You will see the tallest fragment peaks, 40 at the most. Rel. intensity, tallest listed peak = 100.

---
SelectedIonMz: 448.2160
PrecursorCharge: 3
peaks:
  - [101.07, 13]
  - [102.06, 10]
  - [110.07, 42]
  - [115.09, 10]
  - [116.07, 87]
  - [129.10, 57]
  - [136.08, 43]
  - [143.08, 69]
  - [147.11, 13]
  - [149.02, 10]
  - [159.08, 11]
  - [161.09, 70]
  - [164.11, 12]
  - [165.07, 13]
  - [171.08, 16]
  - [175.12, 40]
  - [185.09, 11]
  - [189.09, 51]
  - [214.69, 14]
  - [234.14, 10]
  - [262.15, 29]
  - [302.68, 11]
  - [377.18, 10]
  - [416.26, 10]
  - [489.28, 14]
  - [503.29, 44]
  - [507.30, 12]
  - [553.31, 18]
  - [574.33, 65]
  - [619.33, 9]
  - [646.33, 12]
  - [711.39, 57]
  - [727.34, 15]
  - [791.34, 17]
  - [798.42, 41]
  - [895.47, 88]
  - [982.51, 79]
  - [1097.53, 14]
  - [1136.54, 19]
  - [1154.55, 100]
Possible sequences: {"STGDSPSHASLQR": "99%"}
Elemental formula: C53H87N19O22; Calculated mass: 1341.6273 Da; Error: -0.8 ppm; Backbone bonds with an ion: 10 of 12; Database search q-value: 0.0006; Measured neutral mass: 1341.626 Da
Assigned peaks: imm(Q) = 101.07, imm(H) = 110.07, internal-TG = 159.08, a2 = 161.09, b2-18 = 171.08, y1 = 175.12, internal-SP = 185.09, b2 = 189.09, y3 = 416.26, y4 = 503.29, y5 = 574.33, y6 = 711.39, y7 = 798.42, y8 = 895.47, y9 = 982.51, y10 = 1097.53, y11-18 = 1136.54, y11 = 1154.55

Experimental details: The specimen is from Nicotiana benthamiana. Digestion: trypsin. Charge deconvolution was applied to those fragments whose charge was readable.